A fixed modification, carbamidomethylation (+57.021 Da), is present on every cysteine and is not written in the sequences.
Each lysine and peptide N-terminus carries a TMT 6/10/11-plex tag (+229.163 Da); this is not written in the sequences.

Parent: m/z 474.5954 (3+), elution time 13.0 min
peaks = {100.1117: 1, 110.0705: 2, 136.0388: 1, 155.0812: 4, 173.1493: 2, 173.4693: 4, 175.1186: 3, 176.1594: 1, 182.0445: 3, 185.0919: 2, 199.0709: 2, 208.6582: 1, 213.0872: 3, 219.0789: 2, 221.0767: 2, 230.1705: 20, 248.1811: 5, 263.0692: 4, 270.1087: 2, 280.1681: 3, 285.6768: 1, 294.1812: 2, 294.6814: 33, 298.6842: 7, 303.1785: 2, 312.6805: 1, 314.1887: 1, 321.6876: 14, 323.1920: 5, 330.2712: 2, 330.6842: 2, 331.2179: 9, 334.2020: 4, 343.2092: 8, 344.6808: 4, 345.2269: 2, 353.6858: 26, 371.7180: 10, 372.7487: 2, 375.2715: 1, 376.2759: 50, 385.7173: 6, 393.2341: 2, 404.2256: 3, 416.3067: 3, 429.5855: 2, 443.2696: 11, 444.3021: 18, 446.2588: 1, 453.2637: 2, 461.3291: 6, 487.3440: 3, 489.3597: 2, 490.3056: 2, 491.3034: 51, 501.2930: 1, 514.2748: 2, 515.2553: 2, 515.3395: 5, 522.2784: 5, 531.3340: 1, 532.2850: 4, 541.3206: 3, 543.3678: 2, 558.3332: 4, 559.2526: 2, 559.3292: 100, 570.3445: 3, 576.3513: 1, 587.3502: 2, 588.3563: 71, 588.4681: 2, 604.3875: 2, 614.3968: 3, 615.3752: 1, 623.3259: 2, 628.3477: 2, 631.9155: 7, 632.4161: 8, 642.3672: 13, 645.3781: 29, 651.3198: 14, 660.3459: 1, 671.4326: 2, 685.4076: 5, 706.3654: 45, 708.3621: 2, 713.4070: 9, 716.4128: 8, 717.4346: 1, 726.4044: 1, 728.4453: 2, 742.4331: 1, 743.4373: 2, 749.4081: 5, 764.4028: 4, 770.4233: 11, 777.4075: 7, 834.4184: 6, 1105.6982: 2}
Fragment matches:
559.3292  b(3)
588.3563  y(3)
491.3034  y(2)
376.2759  y(1)
706.3654  b(4)
294.6814  y(3)^2
645.3781  y(4)
230.1705  tag ion
444.3021  b(2)
642.3672  b(4)-CH4SO
770.4233  b(6)-CH4SO
331.2179  b(1)
713.4070  b(5)-CH4SO
716.4128  y(5)
777.4075  b(5)
834.4184  b(6)
323.1920  y(4)^2
749.4081  a(5)
263.0692  internal DM[Oxidation]
155.0812  internal GP
213.0872  internal PD
416.3067  a(2)
570.3445  y(3)-H2O
541.3206  b(3)-H2O
270.1087  internal GPD
185.0919  internal PD-CO
453.2637  parent-CH4SO^3
219.0789  internal M[Oxidation]A
628.3477  y(4)-NH3
531.3340  a(3)
285.6768  y(3)-H2O^2
314.1887  y(4)-H2O^2
Sequence: TLDM[Oxidation]AGPDK [99%]
Modifications: oxidation on M4; Formula: C55[13C]8H106N12[15N]2O20S; Theoretical neutral mass: 1420.7638 Da; Bond coverage: 8 of 8; From protein: Intraflagellar transport protein 121 (CHLRE_11g475000v5, A8JFR3); Taxon: Chlamydomonas reinhardtii; Precursor neutral mass: 1420.764 Da; Order taken from the database: none

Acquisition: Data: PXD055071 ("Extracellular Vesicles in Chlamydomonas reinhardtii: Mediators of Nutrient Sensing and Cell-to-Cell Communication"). Biological source: Chlamydomonas reinhardtii. Experimental condition: material: extracellular vesicles from culture medium. The protease here was trypsin. The spectra come from Orbitrap Fusion, and fragmentation was by HCD.